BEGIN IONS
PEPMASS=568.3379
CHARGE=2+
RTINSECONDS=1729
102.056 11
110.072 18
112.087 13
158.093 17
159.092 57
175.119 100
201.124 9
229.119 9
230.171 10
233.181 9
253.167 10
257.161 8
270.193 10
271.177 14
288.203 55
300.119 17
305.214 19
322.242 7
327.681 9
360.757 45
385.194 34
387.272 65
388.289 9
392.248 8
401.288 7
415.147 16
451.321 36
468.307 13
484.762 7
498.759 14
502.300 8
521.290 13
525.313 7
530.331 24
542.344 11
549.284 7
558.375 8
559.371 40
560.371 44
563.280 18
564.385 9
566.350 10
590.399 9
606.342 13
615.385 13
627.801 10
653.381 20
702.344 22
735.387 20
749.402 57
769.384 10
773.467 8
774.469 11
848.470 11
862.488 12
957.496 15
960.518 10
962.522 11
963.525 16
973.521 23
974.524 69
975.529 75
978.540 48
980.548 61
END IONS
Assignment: (+304.21)-SELDIVR
How sure: about even
Next best: (+304.21)-TDLDVIR (less likely)
What each peak is (first sequence): [(175.119, "y1"), (387.272, "y3"), (749.402, "b4"), (305.214, "tag ion"), (158.093, "y1-NH3"), (521.290, "b2"), (615.385, "y5"), (112.087, "immonium R-NH3"), (862.488, "b5"), (102.056, "immonium E"), (257.161, "y2-NH3"), (502.300, "y4"), (392.248, "b1")]
Another precursor seems to contribute: (+304.21)-SVDEIIR/2 at m/z 568.34, with y2 288.203, y3 401.288, y4 530.331, b3 606.342, b4 735.387, b5 848.470

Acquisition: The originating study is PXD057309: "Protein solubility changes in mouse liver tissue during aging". The sample was sourced from Mus musculus. Conditions of this sample: run type: fraction series; material: liver; fraction: 22. Digestion was done with trypsin. Precursors were fragmented using HCD; instrument: Orbitrap Exploris 480.